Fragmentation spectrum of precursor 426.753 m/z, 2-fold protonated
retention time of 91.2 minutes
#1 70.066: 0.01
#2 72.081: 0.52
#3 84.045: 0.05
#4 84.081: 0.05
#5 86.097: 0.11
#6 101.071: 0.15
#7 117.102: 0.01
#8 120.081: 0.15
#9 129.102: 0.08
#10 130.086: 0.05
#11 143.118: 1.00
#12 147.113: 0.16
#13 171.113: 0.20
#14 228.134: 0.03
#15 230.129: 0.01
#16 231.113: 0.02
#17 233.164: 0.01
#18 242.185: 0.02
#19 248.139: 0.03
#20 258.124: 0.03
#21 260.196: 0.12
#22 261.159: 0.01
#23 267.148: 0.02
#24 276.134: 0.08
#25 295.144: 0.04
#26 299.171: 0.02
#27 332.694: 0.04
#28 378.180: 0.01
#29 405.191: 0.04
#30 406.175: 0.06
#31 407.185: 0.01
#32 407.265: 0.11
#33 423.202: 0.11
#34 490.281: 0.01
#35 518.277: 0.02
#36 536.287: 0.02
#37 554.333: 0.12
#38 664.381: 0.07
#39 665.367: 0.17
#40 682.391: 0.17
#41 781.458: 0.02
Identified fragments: 72.081 is V immonium, 84.045 is Q-NH3 immonium, 84.081 is K-NH3 immonium, 86.097 is L/I immonium, 101.071 is Q immonium, 120.081 is F immonium, 129.102 is y1-H2O, 130.086 is y1-NH3, 143.118 is a2, 147.113 is y1, 171.113 is b2, 228.134 is int VQ, 233.164 is int FL-CO, 242.185 is y2-H2O, 248.139 is int QF-CO, 260.196 is y2, 261.159 is int FL, 267.148 is int FF-CO, 276.134 is int QF, 295.144 is int FF, 299.171 is b3, 407.265 is y3, 423.202 is int QFF, 536.287 is int QFFL, 554.333 is y4, 665.367 is y5-NH3, 682.391 is y5, 781.458 is y6
Ranked matches:
1. AVQFFLK (prob. 99%)
Elemental formula: C43H65N9O9; Bond coverage: 6 of 6; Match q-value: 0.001; Neutral mass: 851.491 Da; Order taken from the database: none

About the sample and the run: Origin (species): Arabidopsis thaliana. The study asks which proteins are near the Arabidopsis FRIENDLY (FMT) protein during translation, using TurboID proximity labelling. Seedlings expressing Turbo-FMT or the Turbo-YFP control were labelled with biotin, with or without prior cycloheximide to block translation. Biotinylated proteins were purified and identified by LC-MS/MS. Recorded for this sample: material: seedlings; time: 8 days growth, 6 h biotin labelling; medium: liquid medium; extract: streptavidin-purified biotinylated proteins, on-bead trypsin digest. Protease used: trypsin. Recorded on Q Exactive Plus.